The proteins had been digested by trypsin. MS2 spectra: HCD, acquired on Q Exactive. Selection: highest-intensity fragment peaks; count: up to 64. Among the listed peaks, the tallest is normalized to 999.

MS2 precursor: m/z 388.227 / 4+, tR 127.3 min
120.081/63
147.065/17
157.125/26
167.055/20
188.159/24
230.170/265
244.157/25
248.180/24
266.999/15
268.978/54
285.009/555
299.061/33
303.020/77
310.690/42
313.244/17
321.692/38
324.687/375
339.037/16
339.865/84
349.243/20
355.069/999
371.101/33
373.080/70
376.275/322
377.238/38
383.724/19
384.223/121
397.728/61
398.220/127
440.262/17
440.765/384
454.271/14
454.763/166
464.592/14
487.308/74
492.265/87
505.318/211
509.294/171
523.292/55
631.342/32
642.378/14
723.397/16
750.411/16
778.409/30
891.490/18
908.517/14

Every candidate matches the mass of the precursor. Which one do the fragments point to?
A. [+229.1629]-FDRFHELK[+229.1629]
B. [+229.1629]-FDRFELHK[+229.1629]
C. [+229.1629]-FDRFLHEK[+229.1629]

It is C, [+229.1629]-FDRFLHEK[+229.1629]. Matched ions (b and y): 5 for A, 5 for B and 11 for C.

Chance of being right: 99%
Assigned peaks: 120.08 imm(F), 230.17 cleaved tag, 244.16 y2-18^2+, 321.69 y3^2+, 324.69 b3^2+, 349.24 a1, 376.28 y1, 377.24 b1, 383.72 p-18^4+, 398.22 b4^2+, 454.76 b5^2+, 487.31 y2-18, 492.27 b2, 505.32 y2, 523.29 b6^2+, 631.34 b3-17, 642.38 y3, 778.41 b4-17, 891.49 b5-17, 908.52 b5